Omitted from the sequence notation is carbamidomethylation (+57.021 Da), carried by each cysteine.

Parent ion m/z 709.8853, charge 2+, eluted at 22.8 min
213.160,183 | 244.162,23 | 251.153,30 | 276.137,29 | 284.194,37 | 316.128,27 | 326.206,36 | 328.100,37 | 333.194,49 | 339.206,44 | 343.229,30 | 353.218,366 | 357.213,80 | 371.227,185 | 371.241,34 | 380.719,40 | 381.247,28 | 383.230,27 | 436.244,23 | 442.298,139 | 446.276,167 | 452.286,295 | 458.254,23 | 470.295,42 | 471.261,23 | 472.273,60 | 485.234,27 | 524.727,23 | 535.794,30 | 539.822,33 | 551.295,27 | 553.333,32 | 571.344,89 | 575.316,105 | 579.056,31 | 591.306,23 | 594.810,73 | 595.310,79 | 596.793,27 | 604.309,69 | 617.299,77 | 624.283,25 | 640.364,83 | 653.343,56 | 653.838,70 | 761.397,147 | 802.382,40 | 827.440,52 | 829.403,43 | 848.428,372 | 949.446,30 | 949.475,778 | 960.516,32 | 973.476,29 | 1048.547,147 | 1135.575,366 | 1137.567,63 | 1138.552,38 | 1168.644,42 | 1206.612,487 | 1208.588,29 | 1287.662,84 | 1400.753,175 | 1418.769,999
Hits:
1. IVASVTSWELWK: very strong, 99%
PTMs: none
Formula: C68H103N15O18
Calculated mass: 1417.7606 Da
Precursor error: -3.2 ppm
Bonds covered: 10 of 11
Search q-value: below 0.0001
Protein match: 3-dehydroquinate dehydratase (Amuc_1495, B2UL44)
Residues: 15-26
Stretches of unproven order: W11-K12
Assignments: 213.160 = b2; 284.194 = b3; 316.128 = internal WE; 333.194 = y2; 353.218 = b4-H2O; 357.213 = internal VASV; 371.227 = b4; 442.298 = a5; 446.276 = y3; 452.286 = b5-H2O; 470.295 = b5; 553.333 = b6-H2O; 571.344 = b6; 575.316 = y4; 594.810 = y10-H2O++; 595.310 = y10-H2O++ M+1; 640.364 = b7-H2O; 653.343 = y11++; 653.838 = y11++ M+1; 761.397 = y5; 848.428 = y6; 949.475 = y7; 1048.547 = y8; 1135.575 = y9; 1206.612 = y10; 1287.662 = y11-H2O; 1418.769 = prec

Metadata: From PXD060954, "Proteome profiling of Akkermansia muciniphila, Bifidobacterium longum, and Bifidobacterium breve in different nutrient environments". Species of origin: Akkermansia muciniphila ATCC BAA-835. The study asks how glycans shape growth and protein expression of Akkermansia muciniphila, Bifidobacterium breve and Bifidobacterium longum in monoculture and pairwise co-culture. Cultures were grown anaerobically for 24 h in BHI base medium alone or with glucose + N-acetylglucosamine, mucin or arabinoxylan, with three biological replicates each, and analysed by label-free proteomics. The sample: strain: ATCC BAA-835; treatment: monoculture; medium: BHI base medium; material: cell pellet; time: 24 h. Proteins were digested with trypsin. MS instrument: timsTOF Pro.